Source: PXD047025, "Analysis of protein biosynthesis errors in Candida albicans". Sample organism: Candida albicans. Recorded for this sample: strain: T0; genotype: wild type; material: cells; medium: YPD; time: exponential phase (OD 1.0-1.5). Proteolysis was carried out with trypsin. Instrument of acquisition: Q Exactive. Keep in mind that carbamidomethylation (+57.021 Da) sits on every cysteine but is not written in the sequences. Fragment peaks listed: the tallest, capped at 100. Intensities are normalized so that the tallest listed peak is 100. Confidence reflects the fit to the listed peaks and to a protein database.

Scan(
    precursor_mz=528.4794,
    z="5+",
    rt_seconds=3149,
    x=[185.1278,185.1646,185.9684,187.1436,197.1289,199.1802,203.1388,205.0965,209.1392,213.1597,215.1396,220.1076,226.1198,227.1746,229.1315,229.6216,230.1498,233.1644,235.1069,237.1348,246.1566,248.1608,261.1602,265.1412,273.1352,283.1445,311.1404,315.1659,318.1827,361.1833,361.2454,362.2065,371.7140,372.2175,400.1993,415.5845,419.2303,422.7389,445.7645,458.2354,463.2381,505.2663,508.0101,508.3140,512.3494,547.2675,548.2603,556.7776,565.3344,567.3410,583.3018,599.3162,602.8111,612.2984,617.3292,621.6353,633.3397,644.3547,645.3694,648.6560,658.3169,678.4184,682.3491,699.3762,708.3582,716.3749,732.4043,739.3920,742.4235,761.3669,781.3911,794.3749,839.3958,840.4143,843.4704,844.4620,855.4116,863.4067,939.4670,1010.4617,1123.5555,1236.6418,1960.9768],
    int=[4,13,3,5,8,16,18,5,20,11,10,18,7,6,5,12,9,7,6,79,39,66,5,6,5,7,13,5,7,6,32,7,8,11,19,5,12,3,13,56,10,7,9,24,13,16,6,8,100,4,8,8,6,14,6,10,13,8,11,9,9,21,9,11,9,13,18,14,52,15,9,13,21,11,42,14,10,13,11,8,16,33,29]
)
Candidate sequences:
* VHYFVDKADEKKWEGQIGFITK (very likely)
Modifications: none
Molecular formula: C124H184N30O34
Calculated monoisotopic mass: 2637.3591 Da
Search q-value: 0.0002
Protein: NADH-cytochrome b5 reductase 2 (MCR1, Q59M70)
Protein positions: 222-243
Species: Candida albicans
Precursor neutral mass: 2637.361 Da
Order not fixed by the main ion series: V1-H2, V5-D6, K7-Q16, T21-K22
Peak identities: 248.16 y2, 361.25 y3, 508.31 y4, 565.33 y5, 678.42 y6, 237.13 b2, 400.20 b3, 547.27 b4, 761.37 b6, 1960.98 b16, 230.15 y2-H2O, 658.32 b11-NH3++, 209.14 a2, 315.17 DKA internal, 318.18 IGF internal, 362.21 FIT internal, 419.23 GFIT internal